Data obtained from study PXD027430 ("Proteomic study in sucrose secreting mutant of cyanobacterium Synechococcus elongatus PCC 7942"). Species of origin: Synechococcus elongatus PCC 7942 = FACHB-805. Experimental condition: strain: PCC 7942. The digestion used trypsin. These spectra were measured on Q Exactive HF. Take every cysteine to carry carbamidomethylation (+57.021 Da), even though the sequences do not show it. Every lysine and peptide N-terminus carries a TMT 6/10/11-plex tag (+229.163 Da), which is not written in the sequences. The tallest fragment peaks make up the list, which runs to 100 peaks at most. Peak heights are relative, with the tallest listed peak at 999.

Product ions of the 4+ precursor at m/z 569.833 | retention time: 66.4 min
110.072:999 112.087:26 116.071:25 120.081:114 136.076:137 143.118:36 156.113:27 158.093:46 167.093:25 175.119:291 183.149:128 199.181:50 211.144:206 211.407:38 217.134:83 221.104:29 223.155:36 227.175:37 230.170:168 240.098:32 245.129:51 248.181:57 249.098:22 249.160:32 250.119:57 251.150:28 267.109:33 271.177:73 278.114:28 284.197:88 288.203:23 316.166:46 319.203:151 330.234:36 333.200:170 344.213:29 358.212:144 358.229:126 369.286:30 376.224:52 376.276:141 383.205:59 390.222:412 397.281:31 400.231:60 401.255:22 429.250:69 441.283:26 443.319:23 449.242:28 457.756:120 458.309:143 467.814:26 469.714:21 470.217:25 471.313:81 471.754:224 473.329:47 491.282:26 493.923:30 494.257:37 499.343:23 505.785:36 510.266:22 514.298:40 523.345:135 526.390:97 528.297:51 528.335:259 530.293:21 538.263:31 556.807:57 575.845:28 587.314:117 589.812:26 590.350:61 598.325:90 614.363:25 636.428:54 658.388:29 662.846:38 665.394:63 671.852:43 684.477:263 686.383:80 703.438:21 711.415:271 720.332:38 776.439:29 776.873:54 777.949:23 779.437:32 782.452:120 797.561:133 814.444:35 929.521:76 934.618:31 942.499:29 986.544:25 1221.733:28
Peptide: QLGHNYIGTEHLLLGLIR
Certainty: confident, 99%
Mods: only the fixed ones | Explained intensity: 58% | Bond coverage: 14 of 17 | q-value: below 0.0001 | Measured neutral mass: 2275.303 Da
Fragment assignments: 110.072 (H immonium) | 112.087 (R-NH3 immonium) | 136.076 (Y immonium) | 158.093 (y1-NH3) | 175.119 (y1) | 199.181 (int(LL-CO)) | 223.155 (int(HL-CO)) | 227.175 (int(LL)) | 230.170 (whole tag) | 249.098 (int(EH-H2O)) | 250.119 (int(NY-CO)) | 251.150 (int(HL)) | 267.109 (int(EH)) | 271.177 (y2-NH3) | 278.114 (int(NY)) | 284.197 (int(LLG)) | 288.203 (y2) | 330.234 (a1) | 333.200 (b4++) | 358.229 (b1) | 390.222 (b5++) | 397.281 (int(LLLG)) | 441.283 (y4-NH3) | 443.319 (a2) | 458.309 (y4) | 467.814 (y8++) | 471.313 (b2) | 471.754 (b6++) | 493.923 (b11+++) | 494.257 (b11+++ 13C) | 528.297 (b7++) | 528.335 (b3) | 556.807 (b8++) | 598.325 (b9-H2O++) | 662.846 (b10-H2O++) | 665.394 (b4) | 671.852 (b10++) | 684.477 (y6) | 779.437 (b5) | 797.561 (y7) | 929.521 (b15-H2O++) | 934.618 (y8) | 942.499 (b6) | 986.544 (b16-NH3++) | 1221.733 (y11)